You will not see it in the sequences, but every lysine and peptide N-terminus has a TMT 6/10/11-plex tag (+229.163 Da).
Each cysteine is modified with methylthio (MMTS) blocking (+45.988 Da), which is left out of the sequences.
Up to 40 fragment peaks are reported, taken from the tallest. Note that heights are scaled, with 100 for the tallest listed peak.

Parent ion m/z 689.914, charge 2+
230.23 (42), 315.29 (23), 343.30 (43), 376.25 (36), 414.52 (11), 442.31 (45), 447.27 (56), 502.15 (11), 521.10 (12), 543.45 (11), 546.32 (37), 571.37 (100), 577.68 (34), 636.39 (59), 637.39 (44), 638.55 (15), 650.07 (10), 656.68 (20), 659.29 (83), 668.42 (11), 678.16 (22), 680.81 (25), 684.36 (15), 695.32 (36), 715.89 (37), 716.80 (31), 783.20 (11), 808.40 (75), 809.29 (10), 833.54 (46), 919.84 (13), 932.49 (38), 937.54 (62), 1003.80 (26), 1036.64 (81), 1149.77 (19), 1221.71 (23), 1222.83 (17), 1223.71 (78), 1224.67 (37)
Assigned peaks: 376.25 (y1), 447.27 (y2), 546.32 (y3), 695.32 (y4), 808.40 (y5), 937.54 (y6), 1036.64 (y7), 343.30 (b1), 442.31 (b2), 571.37 (b3), 684.36 (b4), 833.54 (b5), 932.49 (b6), 315.29 (a1), 543.45 (a3), 680.81 (parent-H2O 2+), 809.29 (y5 M+1)
Plausible peptides: {"LVELCVAK": 0.99}
Mods: only the fixed ones
Elemental formula: C56[13C]8H113N11[15N]2O15S2
Calculated monoisotopic mass: 1377.8130 Da
Explained intensity: 53%
Backbone bonds with an ion: 7 of 7
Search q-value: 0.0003
Observed mass: 1377.813 Da
Residues the ladder does not order: none

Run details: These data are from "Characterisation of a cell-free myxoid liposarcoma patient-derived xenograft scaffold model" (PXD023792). The sample under study is from Homo sapiens. Digestion was done with trypsin. Acquisition: CID on Orbitrap Fusion. Expect fragment mass errors of up to 0.5 m/z.